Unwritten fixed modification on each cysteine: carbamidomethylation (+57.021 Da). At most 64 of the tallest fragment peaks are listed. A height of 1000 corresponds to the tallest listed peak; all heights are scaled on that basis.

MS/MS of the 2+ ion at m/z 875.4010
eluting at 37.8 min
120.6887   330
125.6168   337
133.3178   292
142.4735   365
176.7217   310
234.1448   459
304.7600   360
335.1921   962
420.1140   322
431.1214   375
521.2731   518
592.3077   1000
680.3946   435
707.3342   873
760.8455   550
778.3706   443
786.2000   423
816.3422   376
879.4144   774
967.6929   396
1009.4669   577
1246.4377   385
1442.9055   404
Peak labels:
234.1448	y2 +SK
335.1921	y3 +T
521.2731	y4 +W
592.3077	y5 +A
707.3342	y6 +N(deam)
778.3706	y7 +A
879.4144	y8 +T
760.8455	y14++
Match: AASPEGTQETAN(deam)AWTSK [99%]
Calculated mass: 1748.7853 Da | Error: +1.2 ppm | Bond coverage: 8 of 16 | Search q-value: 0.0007 | From protein: Vigilin (HDLBP, A0A671VJ82) | Residues: 55-71 | Organism: Sparus aurata

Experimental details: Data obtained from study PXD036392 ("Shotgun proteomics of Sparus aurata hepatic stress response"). Source species: Sparus aurata. Sample conditions: material: liver; trial: net handling; time: 45 days. The peptides result from digestion with trypsin. Instrument | Q Exactive.